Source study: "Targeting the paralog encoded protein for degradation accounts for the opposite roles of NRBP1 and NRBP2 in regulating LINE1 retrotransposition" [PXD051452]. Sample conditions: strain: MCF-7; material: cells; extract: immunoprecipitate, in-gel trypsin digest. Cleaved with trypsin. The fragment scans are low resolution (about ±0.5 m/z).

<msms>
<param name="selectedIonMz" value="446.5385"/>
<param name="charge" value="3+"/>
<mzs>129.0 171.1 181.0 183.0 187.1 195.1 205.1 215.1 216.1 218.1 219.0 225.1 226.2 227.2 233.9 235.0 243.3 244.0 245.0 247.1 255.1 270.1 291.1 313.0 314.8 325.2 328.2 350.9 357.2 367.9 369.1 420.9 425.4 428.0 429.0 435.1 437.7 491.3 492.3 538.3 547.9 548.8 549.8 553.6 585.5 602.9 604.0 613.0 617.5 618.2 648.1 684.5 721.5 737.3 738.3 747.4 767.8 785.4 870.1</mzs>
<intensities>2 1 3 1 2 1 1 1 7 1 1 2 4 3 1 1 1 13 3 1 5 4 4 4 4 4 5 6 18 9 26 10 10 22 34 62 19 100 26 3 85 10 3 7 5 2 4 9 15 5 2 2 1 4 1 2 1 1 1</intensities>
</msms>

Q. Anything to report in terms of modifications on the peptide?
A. Yes, list oxidation on M5.

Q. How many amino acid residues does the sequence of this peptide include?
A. It contains 11 residues.

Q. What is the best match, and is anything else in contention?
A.
1. NELPM(ox)HHNSSR: 99%

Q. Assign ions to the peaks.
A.
- 216.1: a2
- 226.2: b2-18
- 244.0: b2
- 357.2: b3
- 369.1: y6^2
- 491.3: y8^2
- 547.9: y9^2
- 737.3: y6

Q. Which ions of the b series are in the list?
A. b2 and b3.

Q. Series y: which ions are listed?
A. y6, y8 and y9.